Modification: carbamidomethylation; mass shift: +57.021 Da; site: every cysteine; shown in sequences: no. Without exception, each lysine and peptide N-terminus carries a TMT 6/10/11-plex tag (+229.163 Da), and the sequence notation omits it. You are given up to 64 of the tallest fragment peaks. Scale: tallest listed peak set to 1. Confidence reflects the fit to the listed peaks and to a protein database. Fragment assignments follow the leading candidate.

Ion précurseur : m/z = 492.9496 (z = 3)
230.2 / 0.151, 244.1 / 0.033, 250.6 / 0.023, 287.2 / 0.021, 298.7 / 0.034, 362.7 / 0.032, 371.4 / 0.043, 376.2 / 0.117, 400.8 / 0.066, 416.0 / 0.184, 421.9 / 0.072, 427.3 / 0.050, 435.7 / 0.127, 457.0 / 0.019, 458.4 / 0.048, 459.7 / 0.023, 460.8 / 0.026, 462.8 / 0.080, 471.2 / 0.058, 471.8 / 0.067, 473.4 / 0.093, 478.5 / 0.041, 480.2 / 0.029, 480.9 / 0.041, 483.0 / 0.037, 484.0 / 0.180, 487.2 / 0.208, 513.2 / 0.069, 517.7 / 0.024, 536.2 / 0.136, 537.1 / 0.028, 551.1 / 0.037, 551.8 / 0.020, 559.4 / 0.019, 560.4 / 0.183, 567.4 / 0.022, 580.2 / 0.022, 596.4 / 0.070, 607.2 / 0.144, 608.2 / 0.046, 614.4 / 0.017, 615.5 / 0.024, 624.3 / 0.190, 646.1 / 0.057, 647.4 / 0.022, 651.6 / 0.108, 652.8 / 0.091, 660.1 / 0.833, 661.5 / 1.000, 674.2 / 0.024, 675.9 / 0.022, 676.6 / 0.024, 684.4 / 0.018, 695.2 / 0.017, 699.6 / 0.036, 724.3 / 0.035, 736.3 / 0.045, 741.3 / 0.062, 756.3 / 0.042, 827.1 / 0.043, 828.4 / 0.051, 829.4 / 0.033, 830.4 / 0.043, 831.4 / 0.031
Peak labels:
* 487.2 = parent-18^3+
* 607.2 = y3
* 536.2 = y2
* 435.7 = b5^2+
* 376.2 = y1
* 741.3 = b4
* 608.2 = y3 M+1
* 736.3 = y4
* 537.1 = y2 M+1
Match: NRLQEACK (confidence 0.99)
Mods: only the fixed ones | Elemental formula: C56[13C]8H111N17[15N]2O18S | Calculated mass: 1475.8284 Da | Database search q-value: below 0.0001 | Residues whose order the peaks leave open: N1-Q4

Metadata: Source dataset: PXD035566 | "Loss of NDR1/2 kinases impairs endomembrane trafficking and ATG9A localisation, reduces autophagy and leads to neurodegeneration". Derived from Mus musculus. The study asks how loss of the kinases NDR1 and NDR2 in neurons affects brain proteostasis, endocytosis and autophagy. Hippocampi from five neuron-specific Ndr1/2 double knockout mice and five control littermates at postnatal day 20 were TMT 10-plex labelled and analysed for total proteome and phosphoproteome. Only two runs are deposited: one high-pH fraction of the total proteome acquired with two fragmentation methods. Sample details: strain: C57BL/6J background; material: hippocampus; time: postnatal day 20; extract: total proteome (phospho-enrichment flow-through), high-pH reversed-phase fraction; tmt mix: 5 control and 5 Ndr1/2 double knockout hippocampi; fraction: high-pH fraction 4. Proteolysis was carried out with trypsin. Fragmentation by CID; spectra measured on Orbitrap Eclipse. Fragment m/z values are accurate only to about 0.5.